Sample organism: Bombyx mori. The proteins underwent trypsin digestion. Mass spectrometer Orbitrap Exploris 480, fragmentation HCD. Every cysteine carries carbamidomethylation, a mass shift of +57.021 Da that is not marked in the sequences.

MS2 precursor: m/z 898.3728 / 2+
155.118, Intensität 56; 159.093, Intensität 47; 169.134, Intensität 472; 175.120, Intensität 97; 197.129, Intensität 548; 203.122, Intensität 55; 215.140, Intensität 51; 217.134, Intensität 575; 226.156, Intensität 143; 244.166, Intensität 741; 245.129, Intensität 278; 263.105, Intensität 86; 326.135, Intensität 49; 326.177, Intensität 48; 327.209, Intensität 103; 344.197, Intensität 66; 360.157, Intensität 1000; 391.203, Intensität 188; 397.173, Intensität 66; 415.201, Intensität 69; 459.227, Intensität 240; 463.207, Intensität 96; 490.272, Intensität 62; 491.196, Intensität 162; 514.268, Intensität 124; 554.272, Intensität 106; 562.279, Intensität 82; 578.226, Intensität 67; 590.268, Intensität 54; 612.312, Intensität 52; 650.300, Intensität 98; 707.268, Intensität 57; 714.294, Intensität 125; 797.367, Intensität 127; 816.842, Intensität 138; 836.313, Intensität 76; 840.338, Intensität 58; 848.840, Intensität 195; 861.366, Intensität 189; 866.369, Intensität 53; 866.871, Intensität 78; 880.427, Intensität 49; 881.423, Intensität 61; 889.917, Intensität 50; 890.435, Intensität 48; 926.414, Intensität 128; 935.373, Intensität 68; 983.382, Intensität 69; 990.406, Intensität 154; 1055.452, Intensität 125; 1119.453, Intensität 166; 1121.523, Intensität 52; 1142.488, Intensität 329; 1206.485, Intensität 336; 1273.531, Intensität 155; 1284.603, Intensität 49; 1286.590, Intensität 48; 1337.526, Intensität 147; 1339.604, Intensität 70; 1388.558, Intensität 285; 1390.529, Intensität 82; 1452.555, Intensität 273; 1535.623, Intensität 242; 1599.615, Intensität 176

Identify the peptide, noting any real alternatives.
VPFDMSEEFCYM[Oxidation]PK
ID confidence: near certain, 99%

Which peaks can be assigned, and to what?
244.166,y_2
391.203,y_3
554.272,y_4
714.294,y_5
861.366,y_6
990.406,y_7
1119.453,y_8
1206.485,y_9
1337.526,y_10
1452.555,y_11
1599.615,y_12
848.840,y_13²⁺
197.129,b_2
344.197,b_3
459.227,b_4
590.268,b_5
226.156,y_2-H2O
650.300,y_5-CH4SO
797.367,y_6-CH4SO
926.414,y_7-CH4SO
1055.452,y_8-CH4SO
1142.488,y_9-CH4SO
1273.531,y_10-CH4SO
1388.558,y_11-CH4SO
1535.623,y_12-CH4SO
816.842,y_13-CH4SO²⁺
169.134,a_2
217.134,int(PF-CO)
245.129,int(PF)
263.105,int(FD)
360.157,int(PFD)
491.196,int(PFDM)
578.226,int(PFDMS)
707.268,int(PFDMSE)

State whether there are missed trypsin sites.
Missed sites: 0.